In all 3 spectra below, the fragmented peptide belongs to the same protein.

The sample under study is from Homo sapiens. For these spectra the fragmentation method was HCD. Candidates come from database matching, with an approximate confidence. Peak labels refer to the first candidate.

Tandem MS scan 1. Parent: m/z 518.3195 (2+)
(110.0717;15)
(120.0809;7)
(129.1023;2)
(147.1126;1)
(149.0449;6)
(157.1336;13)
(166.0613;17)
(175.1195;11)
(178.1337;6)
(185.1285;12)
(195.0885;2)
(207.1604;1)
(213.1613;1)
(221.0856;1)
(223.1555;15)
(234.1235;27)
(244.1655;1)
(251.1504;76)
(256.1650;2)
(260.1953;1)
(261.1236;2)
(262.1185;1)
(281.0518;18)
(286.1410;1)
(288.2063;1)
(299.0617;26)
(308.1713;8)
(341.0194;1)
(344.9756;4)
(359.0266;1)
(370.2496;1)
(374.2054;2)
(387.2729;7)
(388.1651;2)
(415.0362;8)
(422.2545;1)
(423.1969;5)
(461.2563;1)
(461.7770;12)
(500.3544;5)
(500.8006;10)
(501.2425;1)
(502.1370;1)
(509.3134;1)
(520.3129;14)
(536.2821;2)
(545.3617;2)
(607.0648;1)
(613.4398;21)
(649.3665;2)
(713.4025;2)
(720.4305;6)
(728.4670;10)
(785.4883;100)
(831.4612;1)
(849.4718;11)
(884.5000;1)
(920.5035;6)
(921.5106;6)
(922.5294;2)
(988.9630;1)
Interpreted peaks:
mz,ion
110.0717,immonium H
175.1195,y1
195.0885,internal-HG
213.1613,internal-IV
223.1555,a2
251.1504,b2
286.1410,internal-GDL
288.2063,y2
308.1713,b3
387.2729,y3
422.2545,b8-18(2+)
423.1969,b4
461.7770,y8(2+)
500.3544,y4
509.3134,precursor-18(2+)
536.2821,b5
613.4398,y5
649.3665,b6
728.4670,y6
785.4883,y7
Hits:
#1 LHGDLIVIR: confident, 99%

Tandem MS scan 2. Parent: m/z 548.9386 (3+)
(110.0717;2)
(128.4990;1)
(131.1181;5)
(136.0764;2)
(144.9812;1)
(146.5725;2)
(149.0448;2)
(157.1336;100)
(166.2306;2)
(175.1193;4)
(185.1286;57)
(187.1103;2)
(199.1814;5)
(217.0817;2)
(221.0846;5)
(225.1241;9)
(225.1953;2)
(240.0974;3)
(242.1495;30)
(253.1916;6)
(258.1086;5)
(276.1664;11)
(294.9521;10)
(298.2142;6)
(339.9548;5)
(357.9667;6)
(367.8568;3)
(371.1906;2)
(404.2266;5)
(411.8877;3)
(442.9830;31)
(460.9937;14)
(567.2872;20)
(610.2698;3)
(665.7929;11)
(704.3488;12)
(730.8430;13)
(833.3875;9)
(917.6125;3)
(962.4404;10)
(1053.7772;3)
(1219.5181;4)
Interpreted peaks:
mz,ion
110.0717,immonium H
136.0764,immonium Y
157.1336,a2
175.1193,y1
185.1286,b2
240.0974,internal-QE-18
242.1495,internal-LQ
258.1086,internal-QE
276.1664,y2
298.2142,b3
371.1906,internal-LQE
404.2266,y3
567.2872,y4
610.2698,y9(2+)
665.7929,y10-17(2+)
704.3488,y5
730.8430,y11(2+)
833.3875,y6
962.4404,y7
1219.5181,y9
Hits:
#1 ALLQEQEEHYQTR: confident, 99%

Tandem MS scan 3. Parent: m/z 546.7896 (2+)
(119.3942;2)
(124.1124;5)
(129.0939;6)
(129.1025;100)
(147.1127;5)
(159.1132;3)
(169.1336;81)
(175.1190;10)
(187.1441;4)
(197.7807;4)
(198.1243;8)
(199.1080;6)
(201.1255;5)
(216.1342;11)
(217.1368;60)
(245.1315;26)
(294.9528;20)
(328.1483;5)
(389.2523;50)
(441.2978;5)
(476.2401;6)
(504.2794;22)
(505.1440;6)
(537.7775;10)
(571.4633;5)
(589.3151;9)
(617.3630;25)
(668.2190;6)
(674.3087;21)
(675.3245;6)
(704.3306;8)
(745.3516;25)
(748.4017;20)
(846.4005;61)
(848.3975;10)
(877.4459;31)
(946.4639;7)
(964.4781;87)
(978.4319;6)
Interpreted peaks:
mz,ion
175.1190,y1
198.1243,b2-18
199.1080,b2-17
216.1342,b2
328.1483,b3-17
389.2523,y3
504.2794,y4
617.3630,y5
704.3306,b6
748.4017,y6
877.4459,y7
946.4639,y8-18
964.4781,y8
Hits:
#1 KSEMIDITR: confident, 99%

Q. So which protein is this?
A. Chondroitin sulfate N-acetylgalactosaminyltransferase 2 (CSGALNACT2, Q8N6G5).

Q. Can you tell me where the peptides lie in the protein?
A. ALLQEQEEHYQTR (59-71), KSEMIDITR (261-269), LHGDLIVIR (467-475).

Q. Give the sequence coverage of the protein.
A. 6% coverage, from 31 of 542 residues.